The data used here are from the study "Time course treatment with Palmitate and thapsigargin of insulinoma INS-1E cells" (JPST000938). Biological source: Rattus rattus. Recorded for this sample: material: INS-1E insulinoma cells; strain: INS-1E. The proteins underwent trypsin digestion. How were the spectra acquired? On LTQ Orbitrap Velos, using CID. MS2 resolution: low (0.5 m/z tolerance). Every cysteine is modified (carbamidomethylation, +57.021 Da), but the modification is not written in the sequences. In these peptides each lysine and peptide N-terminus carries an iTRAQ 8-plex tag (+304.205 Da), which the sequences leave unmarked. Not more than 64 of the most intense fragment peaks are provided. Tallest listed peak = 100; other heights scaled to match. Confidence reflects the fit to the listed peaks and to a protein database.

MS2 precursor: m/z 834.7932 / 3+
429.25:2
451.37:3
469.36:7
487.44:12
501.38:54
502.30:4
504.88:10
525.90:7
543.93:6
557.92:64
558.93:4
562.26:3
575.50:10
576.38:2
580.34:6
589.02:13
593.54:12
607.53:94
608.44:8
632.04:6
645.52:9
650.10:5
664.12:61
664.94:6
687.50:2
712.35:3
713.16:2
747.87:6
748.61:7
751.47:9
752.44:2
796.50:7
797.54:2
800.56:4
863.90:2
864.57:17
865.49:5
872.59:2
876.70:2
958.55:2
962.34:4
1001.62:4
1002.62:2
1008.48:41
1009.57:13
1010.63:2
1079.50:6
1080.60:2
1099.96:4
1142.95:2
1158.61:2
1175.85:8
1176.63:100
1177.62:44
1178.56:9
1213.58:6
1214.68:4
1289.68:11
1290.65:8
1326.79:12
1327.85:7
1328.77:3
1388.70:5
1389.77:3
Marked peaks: y_1+ +K (451.37) | y_2+ +E (580.34) | y_6+ (1008.48) | y_6++ (504.88) | y_7+ +A (1079.50) | y_8+ +P (1176.63) | y_8++ (589.02) | y_9+ +L (1289.68) | y_9++ (645.52) | y_10+ +V (1388.70) | y_13++ +LHL (876.70) | b_5+ (864.57) | b_6+ +H (1001.62) | b_6++ (501.38) | b_7++ +L (557.92) | b_8+ +V (1213.58) | b_8++ (607.53) | b_9+ +L (1326.79) | b_9++ (664.12) | b_10++ +P (712.35) | b_11++ +A (747.87) | b_4+ or y_11++ (751.47) | b_5+ isotope (865.49) | b_6+ isotope (1002.62) | y_6+ isotope (1009.57) | y_7+ isotope (1080.60) | y_8+ isotope (1177.62) | b_8+ isotope (1214.68) | y_9+ isotope (1290.65) | b_9+ isotope (1327.85) | y_10+ isotope (1389.77)
Rank 1: GLM[Oxidation]ELHLVLPAPDTDEK
How sure: 99%
Also possible: -
Mods: oxidation on M3; Elemental formula: C97[13C]14H184N26[15N]2O34S; Calculated mass: 2501.3661 Da; Explained intensity: 80%; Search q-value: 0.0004; Precursor neutral mass: 2501.358 Da